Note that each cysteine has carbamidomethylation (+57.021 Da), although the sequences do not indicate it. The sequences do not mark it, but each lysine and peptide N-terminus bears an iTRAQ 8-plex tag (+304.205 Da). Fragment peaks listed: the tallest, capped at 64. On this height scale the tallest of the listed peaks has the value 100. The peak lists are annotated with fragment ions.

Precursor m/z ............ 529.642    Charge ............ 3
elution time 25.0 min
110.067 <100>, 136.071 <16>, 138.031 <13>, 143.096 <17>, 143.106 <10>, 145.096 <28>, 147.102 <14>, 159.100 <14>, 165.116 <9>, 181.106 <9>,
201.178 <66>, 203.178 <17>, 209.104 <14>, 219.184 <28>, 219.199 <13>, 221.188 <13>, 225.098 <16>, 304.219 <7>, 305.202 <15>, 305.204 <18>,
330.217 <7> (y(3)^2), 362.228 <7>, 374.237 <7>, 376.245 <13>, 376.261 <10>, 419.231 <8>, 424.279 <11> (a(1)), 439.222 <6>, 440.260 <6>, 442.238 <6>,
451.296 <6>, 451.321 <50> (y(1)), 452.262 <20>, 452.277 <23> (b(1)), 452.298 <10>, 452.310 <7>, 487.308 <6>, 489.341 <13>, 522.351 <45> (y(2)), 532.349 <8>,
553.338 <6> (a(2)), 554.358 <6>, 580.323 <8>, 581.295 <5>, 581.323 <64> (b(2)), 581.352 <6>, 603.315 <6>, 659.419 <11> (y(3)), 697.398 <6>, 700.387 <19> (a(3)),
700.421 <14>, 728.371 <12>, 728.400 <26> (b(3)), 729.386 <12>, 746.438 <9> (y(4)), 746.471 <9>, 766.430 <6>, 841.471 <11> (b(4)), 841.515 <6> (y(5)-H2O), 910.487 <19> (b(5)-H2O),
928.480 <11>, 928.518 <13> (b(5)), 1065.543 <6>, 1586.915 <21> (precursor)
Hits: {"FEFLSHAK": "99%"}
Modifications: only the fixed ones
Share of listed intensity explained: 34%
Backbone bonds with an ion: 7 of 7
Neutral mass: 1585.904 Da
Order not shown by the fragments: none

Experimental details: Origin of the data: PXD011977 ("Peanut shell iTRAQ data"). Sample: Arachis hypogaea. Experimental condition: run type: fraction series; material: shell; extract: high-pH reversed-phase peptide fraction; itraq channels: mixed treatment conditions. Proteins were proteolysed with trypsin. The experiment used TripleTOF 5600 as its mass spectrometer.